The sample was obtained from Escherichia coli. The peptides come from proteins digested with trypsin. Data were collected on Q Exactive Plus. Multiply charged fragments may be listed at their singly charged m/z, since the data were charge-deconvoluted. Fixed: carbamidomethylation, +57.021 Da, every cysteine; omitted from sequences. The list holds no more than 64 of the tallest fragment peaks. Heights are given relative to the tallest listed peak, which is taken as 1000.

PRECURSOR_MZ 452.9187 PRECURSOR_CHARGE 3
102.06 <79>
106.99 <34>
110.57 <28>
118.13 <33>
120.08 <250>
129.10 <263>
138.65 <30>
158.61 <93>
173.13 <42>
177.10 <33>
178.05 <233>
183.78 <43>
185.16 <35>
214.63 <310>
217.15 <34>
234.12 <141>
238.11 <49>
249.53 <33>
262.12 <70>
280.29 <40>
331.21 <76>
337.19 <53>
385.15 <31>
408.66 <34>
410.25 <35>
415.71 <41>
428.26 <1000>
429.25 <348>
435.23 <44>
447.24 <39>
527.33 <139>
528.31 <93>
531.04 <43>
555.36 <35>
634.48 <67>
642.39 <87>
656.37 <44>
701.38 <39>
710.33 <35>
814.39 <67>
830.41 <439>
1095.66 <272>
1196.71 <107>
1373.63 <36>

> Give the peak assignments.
{"428.26": "y4", "830.41": "b7", "214.63": "y4^2", "1095.66": "y10", "527.33": "y5", "1196.71": "y11", "102.06": "E immonium", "331.21": "y3", "238.11": "b4^2", "656.37": "y6", "415.71": "b7^2", "447.24": "parent-NH3^3", "701.38": "b6", "410.25": "y4-H2O"}

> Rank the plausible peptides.
  CTGRILEVPVGR - 99%

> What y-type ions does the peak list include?
y3, y4, y5, y6, y10 and y11.

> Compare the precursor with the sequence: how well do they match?
Using the theoretical m/z of 452.9187, one obtains an error of -0.1 ppm.